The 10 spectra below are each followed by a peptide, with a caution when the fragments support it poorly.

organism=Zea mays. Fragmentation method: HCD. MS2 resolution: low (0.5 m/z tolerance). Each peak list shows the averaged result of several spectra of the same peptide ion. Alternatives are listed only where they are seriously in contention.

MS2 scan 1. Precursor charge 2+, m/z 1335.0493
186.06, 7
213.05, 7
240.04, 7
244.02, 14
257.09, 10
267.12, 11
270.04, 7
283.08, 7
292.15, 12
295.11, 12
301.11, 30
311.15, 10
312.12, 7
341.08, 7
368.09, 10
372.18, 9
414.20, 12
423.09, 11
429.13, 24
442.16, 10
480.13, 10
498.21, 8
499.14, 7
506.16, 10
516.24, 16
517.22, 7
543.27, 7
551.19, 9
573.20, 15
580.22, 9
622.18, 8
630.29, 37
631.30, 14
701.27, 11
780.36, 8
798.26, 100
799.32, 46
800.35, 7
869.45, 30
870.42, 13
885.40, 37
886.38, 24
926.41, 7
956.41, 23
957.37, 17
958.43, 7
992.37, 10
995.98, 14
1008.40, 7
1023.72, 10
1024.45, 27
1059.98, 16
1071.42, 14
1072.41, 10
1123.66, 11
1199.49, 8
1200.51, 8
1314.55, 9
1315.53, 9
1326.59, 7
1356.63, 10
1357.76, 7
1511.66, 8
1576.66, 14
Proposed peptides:
* MYQGAAGPDMAGGM[Oxidation]DQ[Deamidated]DASPAGGSGAGPK - 0.95
Cleavages seen: 20 of 28
Peak identities:
186.06, 7 [?]
213.05, 7 [?]
240.04, 7 [?]
244.02, 14 [y2]
257.09, 10 [?]
267.12, 11 [a2]
270.04, 7 [?]
283.08, 7 [y3-H2O]
292.15, 12 [?]
295.11, 12 [b2]
301.11, 30 [y3]
311.15, 10 [?]
312.12, 7 [?]
341.08, 7 [?]
368.09, 10 [?]
372.18, 9 [y4]
414.20, 12 [?]
423.09, 11 [b3]
429.13, 24 [y5]
442.16, 10 [?]
480.13, 10 [b4]
498.21, 8 [y6-H2O]
499.14, 7 [?]
506.16, 10 [?]
516.24, 16 [y6]
517.22, 7 [y6 M+1]
543.27, 7 [?]
551.19, 9 [b5]
573.20, 15 [y7]
580.22, 9 [?]
622.18, 8 [b6]
630.29, 37 [y8]
631.30, 14 [y8 M+1]
701.27, 11 [y9]
780.36, 8 [y10-H2O]
798.26, 100 [y10]
799.32, 46 [y10 M+1]
800.35, 7 [?]
869.45, 30 [?]
870.42, 13 [?]
885.40, 37 [y11]
886.38, 24 [y11 M+1]
926.41, 7 [?]
956.41, 23 [y12]
957.37, 17 [y12 M+1]
958.43, 7 [?]
992.37, 10 [?]
995.98, 14 [y22++]
1008.40, 7 [?]
1023.72, 10 [?]
1024.45, 27 [y23++]
1059.98, 16 [y24++]
1071.42, 14 [y13]
1072.41, 10 [y13 M+1]
1123.66, 11 [?]
1199.49, 8 [?]
1200.51, 8 [?]
1314.55, 9 [?]
1315.53, 9 [y15]
1326.59, 7 [?]
1356.63, 10 [?]
1357.76, 7 [?]
1511.66, 8 [?]
1576.66, 14 [y18]

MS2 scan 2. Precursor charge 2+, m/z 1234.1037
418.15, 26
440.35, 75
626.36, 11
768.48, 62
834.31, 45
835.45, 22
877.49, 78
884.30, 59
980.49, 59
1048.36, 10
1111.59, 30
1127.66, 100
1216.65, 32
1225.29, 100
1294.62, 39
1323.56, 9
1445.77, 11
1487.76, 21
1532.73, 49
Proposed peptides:
* NVIIWGN[Deamidated]HSSSQYPDVNHATVK - 0.85
Cleavages seen: 9 of 21
Peak identities:
418.15, 26 [y4]
440.35, 75 [b4]
626.36, 11 [b5]
768.48, 62 [y7]
834.31, 45 [?]
835.45, 22 [?]
877.49, 78 [?]
884.30, 59 [?]
980.49, 59 [y9]
1048.36, 10 [?]
1111.59, 30 [b20++]
1127.66, 100 [y20++]
1216.65, 32 [?]
1225.29, 100 [prec-H2O++]
1294.62, 39 [?]
1323.56, 9 [?]
1445.77, 11 [y13]
1487.76, 21 [b13]
1532.73, 49 [y14]

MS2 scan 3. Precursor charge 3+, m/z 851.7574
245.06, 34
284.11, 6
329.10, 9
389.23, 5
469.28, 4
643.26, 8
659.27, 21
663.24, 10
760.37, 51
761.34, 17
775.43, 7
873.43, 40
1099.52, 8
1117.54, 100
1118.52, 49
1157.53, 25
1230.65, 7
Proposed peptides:
* MELSSLTQTNMSLPFITATADGPK - 0.60
Peak identities:
245.06, 34 [?]
284.11, 6 [y3-NH3]
329.10, 9 [?]
389.23, 5 [?]
469.28, 4 [y5-H2O]
643.26, 8 [b6-H2O]
659.27, 21 [y7]
663.24, 10 [?]
760.37, 51 [y8]
761.34, 17 [y8 M+1]
775.43, 7 [?]
873.43, 40 [y9]
1099.52, 8 [y11-H2O]
1117.54, 100 [y11]
1118.52, 49 [y11 M+1]
1157.53, 25 [?]
1230.65, 7 [y12]

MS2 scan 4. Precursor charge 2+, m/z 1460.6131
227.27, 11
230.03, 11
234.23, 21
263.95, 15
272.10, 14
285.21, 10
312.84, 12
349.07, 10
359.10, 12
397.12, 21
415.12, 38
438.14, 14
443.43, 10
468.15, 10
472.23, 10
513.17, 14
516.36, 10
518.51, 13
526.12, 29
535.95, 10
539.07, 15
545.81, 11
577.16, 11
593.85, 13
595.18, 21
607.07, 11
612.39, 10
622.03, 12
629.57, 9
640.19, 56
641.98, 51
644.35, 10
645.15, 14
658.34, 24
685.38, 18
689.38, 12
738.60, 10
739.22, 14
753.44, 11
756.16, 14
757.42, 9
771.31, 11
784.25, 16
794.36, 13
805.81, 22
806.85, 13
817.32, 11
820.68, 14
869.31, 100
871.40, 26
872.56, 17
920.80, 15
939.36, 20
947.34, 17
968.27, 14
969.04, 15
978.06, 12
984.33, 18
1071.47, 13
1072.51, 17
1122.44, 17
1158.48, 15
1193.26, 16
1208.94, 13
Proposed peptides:
* QS[Phospho]SM[Oxidation]ENISTPYQGSGVSSLSNDSSFSK - 0.45
* QSS[Phospho]M[Oxidation]ENISTPYQGSGVSSLSNDSSFSK - 0.40
The peaks do not settle the modification site.
Peak identities under the best match:
227.27, 11 [?]
230.03, 11 [?]
234.23, 21 [y2]
263.95, 15 [?]
272.10, 14 [?]
285.21, 10 [b3-H3PO4]
312.84, 12 [?]
349.07, 10 [?]
359.10, 12 [?]
397.12, 21 [?]
415.12, 38 [?]
438.14, 14 [?]
443.43, 10 [?]
468.15, 10 [y4]
472.23, 10 [?]
513.17, 14 [b4-NH3]
516.36, 10 [?]
518.51, 13 [?]
526.12, 29 [?]
535.95, 10 [?]
539.07, 15 [?]
545.81, 11 [?]
577.16, 11 [?]
593.85, 13 [?]
595.18, 21 [?]
607.07, 11 [?]
612.39, 10 [?]
622.03, 12 [?]
629.57, 9 [?]
640.19, 56 [?]
641.98, 51 [b5-NH3]
644.35, 10 [?]
645.15, 14 [?]
658.34, 24 [?]
685.38, 18 [?]
689.38, 12 [?]
738.60, 10 [?]
739.22, 14 [?]
753.44, 11 [?]
756.16, 14 [b6-NH3]
757.42, 9 [?]
771.31, 11 [?]
784.25, 16 [y7]
794.36, 13 [?]
805.81, 22 [?]
806.85, 13 [?]
817.32, 11 [?]
820.68, 14 [?]
869.31, 100 [b7-NH3]
871.40, 26 [y8]
872.56, 17 [y8 M+1]
920.80, 15 [?]
939.36, 20 [?]
947.34, 17 [?]
968.27, 14 [?]
969.04, 15 [?]
978.06, 12 [?]
984.33, 18 [y9]
1071.47, 13 [y10]
1072.51, 17 [?]
1122.44, 17 [?]
1158.48, 15 [y11]
1193.26, 16 [?]
1208.94, 13 [?]

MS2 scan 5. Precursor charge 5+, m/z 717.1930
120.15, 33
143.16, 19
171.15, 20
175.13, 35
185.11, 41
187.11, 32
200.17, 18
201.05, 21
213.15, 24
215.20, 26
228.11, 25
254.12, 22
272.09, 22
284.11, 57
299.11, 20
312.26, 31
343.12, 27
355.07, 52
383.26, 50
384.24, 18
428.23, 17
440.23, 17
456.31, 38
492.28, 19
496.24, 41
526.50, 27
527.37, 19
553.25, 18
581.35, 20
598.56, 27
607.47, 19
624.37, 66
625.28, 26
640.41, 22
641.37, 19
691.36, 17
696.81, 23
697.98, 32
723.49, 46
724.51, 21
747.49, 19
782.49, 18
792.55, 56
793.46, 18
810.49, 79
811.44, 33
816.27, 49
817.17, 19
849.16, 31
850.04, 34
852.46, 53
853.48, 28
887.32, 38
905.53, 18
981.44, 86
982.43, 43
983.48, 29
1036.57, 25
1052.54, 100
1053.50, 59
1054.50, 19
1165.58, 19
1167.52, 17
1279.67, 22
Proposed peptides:
* LTGLAPADAILVASSILHM[Oxidation]LN[Deamidated]LANLAEEVQIAHR - 0.90
* LTGLAPADAILVASSILHM[Oxidation]LNLAN[Deamidated]LAEEVQIAHR - 0.05
The peaks do not settle the modification site.
Cleavages seen: 18 of 33
Peak identities under the best match:
120.15, 33 [?]
143.16, 19 [?]
171.15, 20 [?]
175.13, 35 [y1]
185.11, 41 [?]
187.11, 32 [a2]
200.17, 18 [?]
201.05, 21 [?]
213.15, 24 [?]
215.20, 26 [b2]
228.11, 25 [?]
254.12, 22 [b3-H2O]
272.09, 22 [b3]
284.11, 57 [?]
299.11, 20 [?]
312.26, 31 [y2]
343.12, 27 [?]
355.07, 52 [?]
383.26, 50 [y3]
384.24, 18 [y3 M+1]
428.23, 17 [?]
440.23, 17 [?]
456.31, 38 [b5]
492.28, 19 [?]
496.24, 41 [y4]
526.50, 27 [?]
527.37, 19 [?]
553.25, 18 [b6]
581.35, 20 [?]
598.56, 27 [?]
607.47, 19 [?]
624.37, 66 [y5 or b7]
625.28, 26 [?]
640.41, 22 [y11++]
641.37, 19 [?]
691.36, 17 [?]
696.81, 23 [?]
697.98, 32 [?]
723.49, 46 [y6]
724.51, 21 [y6 M+1]
747.49, 19 [b16++]
782.49, 18 [a9]
792.55, 56 [?]
793.46, 18 [?]
810.49, 79 [b9]
811.44, 33 [b9 M+1]
816.27, 49 [?]
817.17, 19 [?]
849.16, 31 [?]
850.04, 34 [?]
852.46, 53 [y7]
853.48, 28 [y7 M+1]
887.32, 38 [y24+++]
905.53, 18 [b10-H2O]
981.44, 86 [y8]
982.43, 43 [y8 M+1]
983.48, 29 [?]
1036.57, 25 [b11]
1052.54, 100 [y9]
1053.50, 59 [y9 M+1]
1054.50, 19 [?]
1165.58, 19 [y10]
1167.52, 17 [?]
1279.67, 22 [y11]

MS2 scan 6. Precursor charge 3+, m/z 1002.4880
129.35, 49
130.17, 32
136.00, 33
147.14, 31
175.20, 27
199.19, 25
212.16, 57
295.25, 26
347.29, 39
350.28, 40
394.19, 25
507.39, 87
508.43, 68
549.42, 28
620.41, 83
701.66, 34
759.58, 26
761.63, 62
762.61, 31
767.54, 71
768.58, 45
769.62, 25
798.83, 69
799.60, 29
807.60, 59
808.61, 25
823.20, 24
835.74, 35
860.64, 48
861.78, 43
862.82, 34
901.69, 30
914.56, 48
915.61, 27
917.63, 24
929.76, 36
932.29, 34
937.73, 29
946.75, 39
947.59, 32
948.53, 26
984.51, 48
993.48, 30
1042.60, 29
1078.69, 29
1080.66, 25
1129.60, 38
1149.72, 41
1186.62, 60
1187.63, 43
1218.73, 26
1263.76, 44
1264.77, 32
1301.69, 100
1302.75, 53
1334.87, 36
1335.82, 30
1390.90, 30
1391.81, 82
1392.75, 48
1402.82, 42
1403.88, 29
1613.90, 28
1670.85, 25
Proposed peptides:
* LVHTGPGVVSMAN[Deamidated]AGPNTN[Deamidated]GSQFFIC[Carbamidomethyl]TVK - 0.80
* LVHTGPGVVSMANAGPN[Deamidated]TN[Deamidated]GSQFFIC[Carbamidomethyl]TVK - 0.15
The peaks do not settle the modification site.
Peak identities under the best match:
129.35, 49 [?]
130.17, 32 [?]
136.00, 33 [?]
147.14, 31 [y1]
175.20, 27 [?]
199.19, 25 [?]
212.16, 57 [?]
295.25, 26 [?]
347.29, 39 [y3]
350.28, 40 [b3]
394.19, 25 [?]
507.39, 87 [y4]
508.43, 68 [?]
549.42, 28 [?]
620.41, 83 [y5]
701.66, 34 [?]
759.58, 26 [?]
761.63, 62 [b8]
762.61, 31 [b8 M+1]
767.54, 71 [y6]
768.58, 45 [y6 M+1]
769.62, 25 [?]
798.83, 69 [?]
799.60, 29 [?]
807.60, 59 [y14++]
808.61, 25 [?]
823.20, 24 [?]
835.74, 35 [y15++]
860.64, 48 [b9]
861.78, 43 [?]
862.82, 34 [?]
901.69, 30 [b19-H2O++]
914.56, 48 [y7]
915.61, 27 [y7 M+1]
917.63, 24 [?]
929.76, 36 [?]
932.29, 34 [?]
937.73, 29 [?]
946.75, 39 [?]
947.59, 32 [?]
948.53, 26 [?]
984.51, 48 [?]
993.48, 30 [?]
1042.60, 29 [y8]
1078.69, 29 [b11]
1080.66, 25 [?]
1129.60, 38 [y9]
1149.72, 41 [b12]
1186.62, 60 [y10]
1187.63, 43 [y10 M+1]
1218.73, 26 [?]
1263.76, 44 [?]
1264.77, 32 [?]
1301.69, 100 [y11]
1302.75, 53 [y11 M+1]
1334.87, 36 [?]
1335.82, 30 [?]
1390.90, 30 [?]
1391.81, 82 [?]
1392.75, 48 [?]
1402.82, 42 [y12]
1403.88, 29 [y12 M+1]
1613.90, 28 [y14]
1670.85, 25 [y15]

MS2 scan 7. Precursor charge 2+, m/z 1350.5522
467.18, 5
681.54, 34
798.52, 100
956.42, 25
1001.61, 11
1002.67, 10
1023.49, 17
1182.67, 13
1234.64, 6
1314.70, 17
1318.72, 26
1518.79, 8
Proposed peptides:
* M[Oxidation]YQGAAGPDM[Oxidation]AGGM[Oxidation]DQDASPAGGSGAGPK - 0.60
Peak identities:
467.18, 5 [?]
681.54, 34 [?]
798.52, 100 [y10]
956.42, 25 [y12]
1001.61, 11 [?]
1002.67, 10 [?]
1023.49, 17 [?]
1182.67, 13 [y14-NH3 or b12]
1234.64, 6 [?]
1314.70, 17 [y15]
1318.72, 26 [?]
1518.79, 8 [y17]

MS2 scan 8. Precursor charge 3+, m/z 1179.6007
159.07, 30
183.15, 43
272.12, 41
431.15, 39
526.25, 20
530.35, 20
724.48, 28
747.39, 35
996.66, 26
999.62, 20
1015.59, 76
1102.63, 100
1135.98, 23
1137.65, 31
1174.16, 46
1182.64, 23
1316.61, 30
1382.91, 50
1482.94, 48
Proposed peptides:
* MNPLVSVLHLYDVVNTPGVTADVSHMDTSAVVR - 0.60
Peak identities:
159.07, 30 [?]
183.15, 43 [?]
272.12, 41 [?]
431.15, 39 [?]
526.25, 20 [?]
530.35, 20 [?]
724.48, 28 [b7-NH3]
747.39, 35 [y7]
996.66, 26 [?]
999.62, 20 [?]
1015.59, 76 [y9]
1102.63, 100 [y10]
1135.98, 23 [y22++]
1137.65, 31 [?]
1174.16, 46 [?]
1182.64, 23 [?]
1316.61, 30 [y12]
1382.91, 50 [b12]
1482.94, 48 [y28-H2O++]

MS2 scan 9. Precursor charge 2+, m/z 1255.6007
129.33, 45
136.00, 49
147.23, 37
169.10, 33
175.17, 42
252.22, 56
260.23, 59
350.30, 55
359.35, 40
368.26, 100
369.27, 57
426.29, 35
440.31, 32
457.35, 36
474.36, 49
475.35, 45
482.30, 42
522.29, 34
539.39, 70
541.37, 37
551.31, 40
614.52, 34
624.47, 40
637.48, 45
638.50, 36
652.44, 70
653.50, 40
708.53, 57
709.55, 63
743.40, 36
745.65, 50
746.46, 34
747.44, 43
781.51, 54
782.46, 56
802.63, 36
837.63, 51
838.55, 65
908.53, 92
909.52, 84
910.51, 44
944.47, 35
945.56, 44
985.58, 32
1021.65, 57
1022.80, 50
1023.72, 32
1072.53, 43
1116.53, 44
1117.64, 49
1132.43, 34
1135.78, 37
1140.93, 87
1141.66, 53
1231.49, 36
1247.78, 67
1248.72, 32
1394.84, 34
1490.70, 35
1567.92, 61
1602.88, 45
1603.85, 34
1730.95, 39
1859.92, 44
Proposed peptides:
* MVHNGIEYGDMQ[Deamidated]LIAEAYDVLK - 0.95
Cleavages seen: 17 of 21
Peak identities:
129.33, 45 [?]
136.00, 49 [?]
147.23, 37 [y1]
169.10, 33 [?]
175.17, 42 [?]
252.22, 56 [?]
260.23, 59 [y2]
350.30, 55 [b3-H2O]
359.35, 40 [y3]
368.26, 100 [b3]
369.27, 57 [?]
426.29, 35 [?]
440.31, 32 [?]
457.35, 36 [?]
474.36, 49 [y4]
475.35, 45 [?]
482.30, 42 [b4]
522.29, 34 [b5-NH3]
539.39, 70 [b5]
541.37, 37 [?]
551.31, 40 [?]
614.52, 34 [?]
624.47, 40 [a6 or b11++]
637.48, 45 [y5]
638.50, 36 [?]
652.44, 70 [b6]
653.50, 40 [?]
708.53, 57 [y6]
709.55, 63 [?]
743.40, 36 [?]
745.65, 50 [?]
746.46, 34 [?]
747.44, 43 [?]
781.51, 54 [b7]
782.46, 56 [?]
802.63, 36 [?]
837.63, 51 [y7]
838.55, 65 [?]
908.53, 92 [y8]
909.52, 84 [?]
910.51, 44 [?]
944.47, 35 [b8]
945.56, 44 [?]
985.58, 32 [?]
1021.65, 57 [y9]
1022.80, 50 [?]
1023.72, 32 [?]
1072.53, 43 [?]
1116.53, 44 [b10]
1117.64, 49 [?]
1132.43, 34 [?]
1135.78, 37 [?]
1140.93, 87 [y20++]
1141.66, 53 [?]
1231.49, 36 [?]
1247.78, 67 [?]
1248.72, 32 [?]
1394.84, 34 [y12]
1490.70, 35 [?]
1567.92, 61 [?]
1602.88, 45 [b14]
1603.85, 34 [b14 M+1]
1730.95, 39 [?]
1859.92, 44 [?]

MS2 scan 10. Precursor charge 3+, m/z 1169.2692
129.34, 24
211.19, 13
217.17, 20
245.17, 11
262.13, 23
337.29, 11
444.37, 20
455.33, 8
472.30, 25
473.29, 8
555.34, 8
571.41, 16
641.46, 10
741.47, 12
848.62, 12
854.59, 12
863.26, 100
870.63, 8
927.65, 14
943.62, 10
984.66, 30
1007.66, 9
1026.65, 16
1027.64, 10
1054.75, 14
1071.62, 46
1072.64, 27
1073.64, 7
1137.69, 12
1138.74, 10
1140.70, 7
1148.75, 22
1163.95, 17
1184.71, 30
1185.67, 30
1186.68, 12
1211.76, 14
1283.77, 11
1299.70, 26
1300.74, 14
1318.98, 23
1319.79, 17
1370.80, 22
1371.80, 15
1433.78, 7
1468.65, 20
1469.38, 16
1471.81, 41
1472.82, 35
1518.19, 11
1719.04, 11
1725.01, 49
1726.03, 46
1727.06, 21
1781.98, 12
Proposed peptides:
* M[Oxidation]NPLVSVLHLYDVVNAPGVTADISHMNTGAVVR - 0.90
Cleavages seen: 15 of 32
Peak identities:
129.34, 24 [?]
211.19, 13 [?]
217.17, 20 [?]
245.17, 11 [b2-NH3]
262.13, 23 [b2]
337.29, 11 [?]
444.37, 20 [y4]
455.33, 8 [b4-NH3]
472.30, 25 [b4]
473.29, 8 [b4 M+1]
555.34, 8 [?]
571.41, 16 [b5]
641.46, 10 [b6-NH3 or y12-H2O++]
741.47, 12 [?]
848.62, 12 [?]
854.59, 12 [?]
863.26, 100 [y17++]
870.63, 8 [b8]
927.65, 14 [?]
943.62, 10 [?]
984.66, 30 [y9]
1007.66, 9 [b9]
1026.65, 16 [?]
1027.64, 10 [?]
1054.75, 14 [y21++]
1071.62, 46 [y10]
1072.64, 27 [y10 M+1]
1073.64, 7 [?]
1137.69, 12 [?]
1138.74, 10 [?]
1140.70, 7 [?]
1148.75, 22 [?]
1163.95, 17 [?]
1184.71, 30 [y11]
1185.67, 30 [?]
1186.68, 12 [?]
1211.76, 14 [?]
1283.77, 11 [b11]
1299.70, 26 [y12]
1300.74, 14 [y12 M+1]
1318.98, 23 [y25++]
1319.79, 17 [?]
1370.80, 22 [y13]
1371.80, 15 [y13 M+1]
1433.78, 7 [?]
1468.65, 20 [y28++]
1469.38, 16 [?]
1471.81, 41 [y14]
1472.82, 35 [y14 M+1]
1518.19, 11 [y29++]
1719.04, 11 [?]
1725.01, 49 [y17]
1726.03, 46 [y17 M+1]
1727.06, 21 [?]
1781.98, 12 [b16]